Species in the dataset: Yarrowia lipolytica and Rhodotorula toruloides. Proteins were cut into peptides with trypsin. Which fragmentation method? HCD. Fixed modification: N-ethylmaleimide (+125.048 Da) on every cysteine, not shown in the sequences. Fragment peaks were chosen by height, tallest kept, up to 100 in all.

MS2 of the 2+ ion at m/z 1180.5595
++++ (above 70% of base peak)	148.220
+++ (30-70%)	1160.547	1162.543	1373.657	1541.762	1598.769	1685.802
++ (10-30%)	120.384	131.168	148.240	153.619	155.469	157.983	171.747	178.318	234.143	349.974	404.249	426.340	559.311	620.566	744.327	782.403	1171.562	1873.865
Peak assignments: y2 +SK (234.143), y4 +GI (404.249), y7 +SYQ (782.403), y10 +SYQ (1160.547), y13 +GGV (1373.657), y15 +PA (1541.762), y16 +G (1598.769), y17 +S (1685.802), y19 +GM (1873.865), b9-H2O (744.327), precursor-H2O²⁺ (1171.562)
Candidate sequences: {"AGGSTLGMSGPAGGVSYQSYQGISK": "strong"}
Calculated mass: 2359.1114 Da; Mass error: -3.0 ppm; Explained intensity: 52%; Cleavages seen: 9 of 24; Precursor neutral mass: 2359.104 Da; Stretches of unproven order: A1-L6, G7-M8, P11-A12, G13-V15, S16-Q18, S19-Q21, G22-I23, S24-K25